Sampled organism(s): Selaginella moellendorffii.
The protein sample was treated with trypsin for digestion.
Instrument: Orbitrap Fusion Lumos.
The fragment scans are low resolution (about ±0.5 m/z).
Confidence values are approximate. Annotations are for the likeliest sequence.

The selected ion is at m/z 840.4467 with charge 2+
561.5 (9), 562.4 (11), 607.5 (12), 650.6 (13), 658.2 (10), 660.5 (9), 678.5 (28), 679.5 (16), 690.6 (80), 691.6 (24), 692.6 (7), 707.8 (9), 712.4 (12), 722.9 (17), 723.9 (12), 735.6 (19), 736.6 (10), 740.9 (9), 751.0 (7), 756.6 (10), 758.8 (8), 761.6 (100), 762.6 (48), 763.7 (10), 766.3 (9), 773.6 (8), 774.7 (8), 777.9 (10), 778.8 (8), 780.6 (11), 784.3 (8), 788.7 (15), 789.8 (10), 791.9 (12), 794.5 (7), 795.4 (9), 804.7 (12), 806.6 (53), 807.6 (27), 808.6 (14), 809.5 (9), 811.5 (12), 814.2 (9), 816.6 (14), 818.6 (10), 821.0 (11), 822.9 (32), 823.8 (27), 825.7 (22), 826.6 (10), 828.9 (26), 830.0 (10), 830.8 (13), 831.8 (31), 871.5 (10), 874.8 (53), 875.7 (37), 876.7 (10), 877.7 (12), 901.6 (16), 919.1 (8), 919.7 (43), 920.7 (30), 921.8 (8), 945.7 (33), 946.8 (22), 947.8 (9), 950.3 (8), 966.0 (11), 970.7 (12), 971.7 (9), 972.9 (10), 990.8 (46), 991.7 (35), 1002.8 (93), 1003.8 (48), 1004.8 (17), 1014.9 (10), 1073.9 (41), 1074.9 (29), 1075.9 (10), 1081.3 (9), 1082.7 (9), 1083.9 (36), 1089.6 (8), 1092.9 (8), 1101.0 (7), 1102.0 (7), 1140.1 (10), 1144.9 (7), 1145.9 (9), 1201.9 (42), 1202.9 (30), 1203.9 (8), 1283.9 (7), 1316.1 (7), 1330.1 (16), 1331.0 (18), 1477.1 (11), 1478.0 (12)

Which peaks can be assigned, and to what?
690.6 y6
761.6 y7 +A
874.8 y8 +I
945.7 y9 +A
1002.8 y10 +G
1073.9 y11 +A
1144.9 y12 +A
1201.9 y13 +G
658.2 y14^2 +L
607.5 b6
678.5 b7 +A
735.6 b8 +G
806.6 b9 +A
919.7 b10 +I
990.8 b11 +A
660.5 b7-H2O
901.6 b10-H2O
650.6 a7
831.8 precursor-H2O^2
679.5 b7 isotope
691.6 y6 isotope
736.6 b8 isotope
762.6 y7 isotope
807.6 b9 isotope
875.7 y8 isotope
920.7 b10 isotope
946.8 y9 isotope
991.7 b11 isotope
1003.8 y10 isotope
1074.9 y11 isotope
1202.9 y13 isotope

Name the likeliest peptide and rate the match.
YAMLGAAGAIAPEIFGK
Assignment confidence: 99%
Next best: none in contention

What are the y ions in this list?
y6, y7, y8, y9, y10, y11, y12, y13 and y14.

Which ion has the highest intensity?
The peak at m/z 761.6 is assigned to y7, which represents the last 7 residues (APEIFGK), charge 1+.